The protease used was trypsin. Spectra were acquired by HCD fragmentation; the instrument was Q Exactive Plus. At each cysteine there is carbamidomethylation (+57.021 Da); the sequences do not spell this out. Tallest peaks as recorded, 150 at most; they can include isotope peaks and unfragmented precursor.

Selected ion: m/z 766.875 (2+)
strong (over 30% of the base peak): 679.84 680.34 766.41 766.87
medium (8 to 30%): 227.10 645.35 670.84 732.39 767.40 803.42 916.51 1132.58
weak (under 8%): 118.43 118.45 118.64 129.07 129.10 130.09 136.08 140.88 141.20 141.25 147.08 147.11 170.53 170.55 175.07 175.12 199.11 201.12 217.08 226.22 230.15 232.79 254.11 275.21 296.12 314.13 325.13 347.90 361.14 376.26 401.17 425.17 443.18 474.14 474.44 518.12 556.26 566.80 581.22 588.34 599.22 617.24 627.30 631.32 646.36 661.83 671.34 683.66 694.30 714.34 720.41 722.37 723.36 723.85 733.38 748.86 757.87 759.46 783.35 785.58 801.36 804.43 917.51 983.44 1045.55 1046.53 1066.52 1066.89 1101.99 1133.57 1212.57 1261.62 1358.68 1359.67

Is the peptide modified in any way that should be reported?
No.

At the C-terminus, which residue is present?
It is lysine (K).

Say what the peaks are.
y1: 147.11
y2: 275.21
y3: 376.26
y5: 588.34
y6: 645.35
y7: 732.39
y8: 803.42
y9: 916.51
y10: 1045.55
y11: 1132.58
y11^2+: 566.80
y12: 1261.62
y12^2+: 631.32
y13: 1358.68
y13^2+: 679.84
y14^2+: 723.36
b2: 175.07
b4: 401.17
b6: 617.24
b8: 801.36
y1-18: 129.10
y1-17: 130.09
y13-18^2+: 670.84
b3-18: 254.11
b6-18: 599.22
b8-18: 783.35
a2: 147.08
precursor-18^2+: 757.87
precursor^2+: 766.87
internal PE-28: 199.11
internal ES: 217.08
internal PE: 227.10
internal TK: 230.15
internal SPE-18: 296.12
internal SPE: 314.13
internal PESE: 443.18
internal PESEL: 556.26
internal PESELA: 627.30
y6 isotope: 646.36
y13-18^2+ isotope: 671.34
y13^2+ isotope: 680.34
y14^2+ isotope: 723.85
y7 isotope: 733.38
y8 isotope: 804.43
y9 isotope: 917.51
y11 isotope: 1133.57
y13 isotope: 1359.67

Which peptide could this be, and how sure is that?
  SSPESELASGPDTKK (0.99)